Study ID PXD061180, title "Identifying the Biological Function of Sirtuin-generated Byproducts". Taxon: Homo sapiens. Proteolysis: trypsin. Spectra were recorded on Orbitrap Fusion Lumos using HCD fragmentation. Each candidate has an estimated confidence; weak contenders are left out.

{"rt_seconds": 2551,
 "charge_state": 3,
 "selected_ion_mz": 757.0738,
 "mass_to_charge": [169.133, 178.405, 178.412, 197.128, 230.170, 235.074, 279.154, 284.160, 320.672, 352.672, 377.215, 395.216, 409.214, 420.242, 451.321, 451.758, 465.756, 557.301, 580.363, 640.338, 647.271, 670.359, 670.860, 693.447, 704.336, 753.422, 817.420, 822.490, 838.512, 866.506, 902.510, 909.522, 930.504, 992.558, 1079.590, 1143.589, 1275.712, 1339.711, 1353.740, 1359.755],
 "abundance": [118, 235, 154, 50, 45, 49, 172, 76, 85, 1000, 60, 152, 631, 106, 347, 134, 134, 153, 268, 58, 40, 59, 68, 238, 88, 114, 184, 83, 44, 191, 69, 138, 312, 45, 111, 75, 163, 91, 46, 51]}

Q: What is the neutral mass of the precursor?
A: A neutral mass of 2268.200 Da follows from (m/z − 1.00728) × 3.

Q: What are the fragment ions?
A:
169.133 internal-PV-CO
197.128 internal-PV
235.074 internal-SM(ox)
279.154 b2²⁺
284.160 internal-PVS
352.672 b3²⁺
409.214 b4²⁺
420.242 b1
451.321 y1
465.756 b5²⁺
557.301 b2
580.363 y2
640.338 b3-CH4SO
647.271 internal-PVSM(ox)SE
670.359 y9²⁺
670.860 y9²⁺ iso1
693.447 y3
704.336 b3
753.422 b4-CH4SO
817.420 b4
822.490 y4
866.506 b5-CH4SO
902.510 a5
909.522 y5
930.504 b5
992.558 y6-CH4SO
1079.590 y7-CH4SO
1143.589 y7
1275.712 y9-CH4SO
1339.711 y9

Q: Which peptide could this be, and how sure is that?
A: (tmtpro)-DHM(ox)LIPVSM(ox)SELEK(tmtpro) (confident)

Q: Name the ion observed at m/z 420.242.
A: m/z 420.242 corresponds to b1, i.e. the first residue (D), charge 1+.

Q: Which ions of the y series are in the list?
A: y1, y2, y3, y4, y5, y7 and y9.